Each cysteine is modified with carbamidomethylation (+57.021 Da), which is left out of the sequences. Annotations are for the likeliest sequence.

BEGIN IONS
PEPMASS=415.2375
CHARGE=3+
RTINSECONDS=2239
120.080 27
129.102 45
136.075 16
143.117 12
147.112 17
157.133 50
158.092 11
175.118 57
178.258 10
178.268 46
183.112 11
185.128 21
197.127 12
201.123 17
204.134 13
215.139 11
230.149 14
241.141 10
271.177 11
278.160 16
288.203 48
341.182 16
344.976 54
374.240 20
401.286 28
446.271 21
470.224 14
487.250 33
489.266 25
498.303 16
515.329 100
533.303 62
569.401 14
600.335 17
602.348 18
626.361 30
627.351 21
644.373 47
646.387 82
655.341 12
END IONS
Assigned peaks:
175.118	y(1)+ +R
288.203	y(2)+ +L
401.286	y(3)+ +L
515.329	y(4)+ +N
644.373	y(5)+ +E
230.149	b(2)+ +TK
487.250	b(4)+ +EQ
600.335	b(5)+ +I
158.092	y(1)-NH3+
271.177	y(2)-NH3+
498.303	y(4)-NH3+
626.361	y(5)-H2O+
627.351	y(5)-NH3+
341.182	b(3)-H2O+
470.224	b(4)-NH3+
Matches:
* TKEQIENLLR (99%)
Chemical formula: C53H94N16O18 | Theoretical neutral mass: 1242.6932 Da | Error: -2.0 ppm | Cleavages seen: 7 of 9 | Observed mass: 1242.691 Da | Order not shown by the fragments: T1-K2, E3-Q4

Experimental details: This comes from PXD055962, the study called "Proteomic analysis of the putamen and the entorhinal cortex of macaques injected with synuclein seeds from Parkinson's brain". Sample details: organism: Papio (baboon). Digestion was done with trypsin. Tandem mass spectra were obtained on Orbitrap Fusion Lumos by means of HCD fragmentation.